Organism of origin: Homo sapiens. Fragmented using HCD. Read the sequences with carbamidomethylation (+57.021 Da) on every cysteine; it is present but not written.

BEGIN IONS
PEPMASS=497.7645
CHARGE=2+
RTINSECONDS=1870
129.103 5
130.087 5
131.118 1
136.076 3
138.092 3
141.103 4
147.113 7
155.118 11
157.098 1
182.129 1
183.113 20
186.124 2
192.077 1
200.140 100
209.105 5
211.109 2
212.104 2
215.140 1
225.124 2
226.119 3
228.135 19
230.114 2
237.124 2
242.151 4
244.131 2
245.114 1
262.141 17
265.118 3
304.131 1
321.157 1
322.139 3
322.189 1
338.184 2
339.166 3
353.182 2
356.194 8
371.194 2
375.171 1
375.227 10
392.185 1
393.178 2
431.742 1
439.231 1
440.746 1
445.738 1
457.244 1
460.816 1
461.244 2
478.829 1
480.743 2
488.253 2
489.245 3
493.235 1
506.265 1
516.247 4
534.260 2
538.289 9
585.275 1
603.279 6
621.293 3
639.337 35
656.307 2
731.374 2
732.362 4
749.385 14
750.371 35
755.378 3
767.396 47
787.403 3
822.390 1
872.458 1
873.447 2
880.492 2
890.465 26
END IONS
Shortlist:
1) NLQTYIDK (prob. 0.99)
Elemental formula: C44H71N11O15; Error: +1.3 ppm; Protein match: ATPase PAAT (PAAT, Q9H8K7); Taxon: Homo sapiens; Measured neutral mass: 993.514 Da
Ions assigned:
129.103  y1-H2O
130.087  y1-NH3
136.076  immonium Y
147.113  y1
200.140  a2
211.109  b2-NH3
212.104  int(QT-H2O)
228.135  b2
230.114  int(QT)
237.124  int(TY-CO)
242.151  int(LQ)
244.131  y2-H2O
245.114  y2-NH3
262.141  y2
265.118  int(TY)
338.184  b3-H2O
339.166  b3-NH3
356.194  b3
375.171  int(QTY-H2O)
375.227  y3
392.185  int(YID)
393.178  int(QTY)
431.742  y7-H2O^2
439.231  b4-H2O
440.746  y7^2
457.244  b4
506.265  int(LQTY)
538.289  y4
603.279  b5-NH3
639.337  y5
749.385  y6-H2O
750.371  y6-NH3
767.396  y6